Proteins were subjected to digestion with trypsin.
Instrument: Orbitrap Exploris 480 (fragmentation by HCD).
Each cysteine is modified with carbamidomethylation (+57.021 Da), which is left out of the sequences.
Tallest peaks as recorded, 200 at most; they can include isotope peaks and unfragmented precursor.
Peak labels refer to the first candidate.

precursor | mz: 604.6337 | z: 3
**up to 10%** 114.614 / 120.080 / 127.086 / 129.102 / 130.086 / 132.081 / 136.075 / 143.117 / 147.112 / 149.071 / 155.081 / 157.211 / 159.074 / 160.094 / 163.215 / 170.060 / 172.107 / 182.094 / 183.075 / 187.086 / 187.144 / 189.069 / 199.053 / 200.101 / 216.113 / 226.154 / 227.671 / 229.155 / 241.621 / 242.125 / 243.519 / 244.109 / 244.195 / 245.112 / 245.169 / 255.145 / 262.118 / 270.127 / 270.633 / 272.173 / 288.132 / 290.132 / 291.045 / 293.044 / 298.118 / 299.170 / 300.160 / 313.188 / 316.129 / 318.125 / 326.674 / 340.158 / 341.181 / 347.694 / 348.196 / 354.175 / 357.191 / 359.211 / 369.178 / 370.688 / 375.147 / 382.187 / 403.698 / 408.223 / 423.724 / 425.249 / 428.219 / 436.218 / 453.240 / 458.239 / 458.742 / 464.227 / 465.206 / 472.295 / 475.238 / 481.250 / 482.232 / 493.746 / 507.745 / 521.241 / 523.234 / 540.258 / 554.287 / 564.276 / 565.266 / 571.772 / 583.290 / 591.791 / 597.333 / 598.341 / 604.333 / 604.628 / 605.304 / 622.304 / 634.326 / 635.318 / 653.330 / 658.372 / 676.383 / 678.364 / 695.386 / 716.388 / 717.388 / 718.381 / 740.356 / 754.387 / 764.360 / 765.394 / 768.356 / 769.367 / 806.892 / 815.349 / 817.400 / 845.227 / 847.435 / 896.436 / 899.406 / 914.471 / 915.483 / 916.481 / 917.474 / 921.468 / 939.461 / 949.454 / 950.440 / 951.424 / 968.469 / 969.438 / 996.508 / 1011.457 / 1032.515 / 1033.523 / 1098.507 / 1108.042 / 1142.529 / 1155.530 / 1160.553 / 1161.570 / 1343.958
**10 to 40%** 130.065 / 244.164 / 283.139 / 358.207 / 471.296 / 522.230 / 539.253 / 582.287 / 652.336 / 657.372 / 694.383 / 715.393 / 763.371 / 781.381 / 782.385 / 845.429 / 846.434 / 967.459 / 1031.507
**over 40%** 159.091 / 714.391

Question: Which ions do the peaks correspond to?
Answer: 714.391 = y8; 845.429 = y9; 1031.507 = y10; 1160.553 = y11; 200.101 = b2; 354.175 = b4; 482.232 = b5; 539.253 = b6; 652.336 = b7; 781.381 = b8; 967.459 = b9; 1098.507 = b10; 1155.530 = b11; 1142.529 = y11-H2O; 182.094 = b2-H2O; 183.075 = b2-NH3; 464.227 = b5-H2O; 465.206 = b5-NH3; 521.241 = b6-H2O; 522.230 = b6-NH3; 634.326 = b7-H2O; 635.318 = b7-NH3; 763.371 = b8-H2O; 764.360 = b8-NH3; 949.454 = b9-H2O; 950.440 = b9-NH3; 172.107 = a2; 939.461 = a9; 604.628 = p³⁺; 127.086 = int(PG-CO); 155.081 = int(PG); 189.069 = int(MG); 283.139 = int(PGQ); 288.132 = int(EW-CO); 290.132 = int(WM-CO); 298.118 = int(EW-H2O); 299.170 = int(QGL); 316.129 = int(EW); 318.125 = int(WM); 340.158 = int(PGQG); 375.147 = int(WMG); 453.240 = int(PGQGL); 582.287 = int(PGQGLE); 159.091 = immonium W; 160.094 = immonium W+i; 523.234 = b6-NH3+i; 540.258 = b6+i; 583.290 = int(PGQGLE)+i; 715.393 = y8+i; 782.385 = b8+i; 846.434 = y9+i; 847.435 = y9+2i; 968.469 = b9+i; 1032.515 = y10+i; 1033.523 = y10+2i

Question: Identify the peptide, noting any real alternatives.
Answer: QAPGQGLEWMGIINPSGG
Estimated confidence: 0.90

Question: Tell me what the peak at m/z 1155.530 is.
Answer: The signal at m/z 1155.530 corresponds to b11, namely the first 11 residues (QAPGQGLEWMG), charge 1+.

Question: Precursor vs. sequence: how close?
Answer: Calc. m/z 604.6297, error +6.6 ppm.

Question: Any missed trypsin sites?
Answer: None present.